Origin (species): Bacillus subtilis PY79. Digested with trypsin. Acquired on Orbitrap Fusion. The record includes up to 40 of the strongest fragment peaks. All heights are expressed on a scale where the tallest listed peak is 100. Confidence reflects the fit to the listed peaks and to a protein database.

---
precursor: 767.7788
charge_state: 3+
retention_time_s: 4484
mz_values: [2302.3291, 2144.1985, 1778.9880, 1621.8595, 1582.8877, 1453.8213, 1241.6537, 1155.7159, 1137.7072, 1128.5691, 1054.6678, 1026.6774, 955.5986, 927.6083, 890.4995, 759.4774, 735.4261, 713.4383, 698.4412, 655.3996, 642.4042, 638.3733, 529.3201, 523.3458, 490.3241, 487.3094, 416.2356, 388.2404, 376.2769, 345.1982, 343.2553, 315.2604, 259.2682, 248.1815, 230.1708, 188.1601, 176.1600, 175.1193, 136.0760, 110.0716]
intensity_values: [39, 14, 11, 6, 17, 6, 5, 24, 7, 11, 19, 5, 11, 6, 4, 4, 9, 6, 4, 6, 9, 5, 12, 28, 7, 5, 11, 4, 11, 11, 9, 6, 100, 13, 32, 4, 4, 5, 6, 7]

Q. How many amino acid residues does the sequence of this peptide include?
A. The peptide is 17 residues long.

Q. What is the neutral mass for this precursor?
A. Take the m/z, subtract 1.00728, multiply what remains by 3, and you get 2300.315 Da.

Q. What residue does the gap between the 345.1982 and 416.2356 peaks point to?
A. Observed 71.0374, residue mass 71.0371, matched to alanine (A).

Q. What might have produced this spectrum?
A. [TMT6plex]-N[Deamidated]AIIATGSRPIELPN[Deamidated]FK[TMT6plex] - 99%

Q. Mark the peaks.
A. 376.28 -> y1, 523.35 -> y2, 638.37 -> y3, 735.43 -> y4, 345.20 -> b1, 416.24 -> b2, 529.32 -> b3, 642.40 -> b4, 713.44 -> b5, 1453.82 -> b12, 1778.99 -> b15, 388.24 -> a2, 230.17 -> tag ion

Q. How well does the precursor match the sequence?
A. The calculated m/z is 767.7788, so the error is 0.0 ppm.

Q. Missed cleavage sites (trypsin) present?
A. Count: 0.

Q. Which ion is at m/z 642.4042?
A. The peak at m/z 642.4042 belongs to b4, i.e. the first 4 residues (NAII), charge 1+.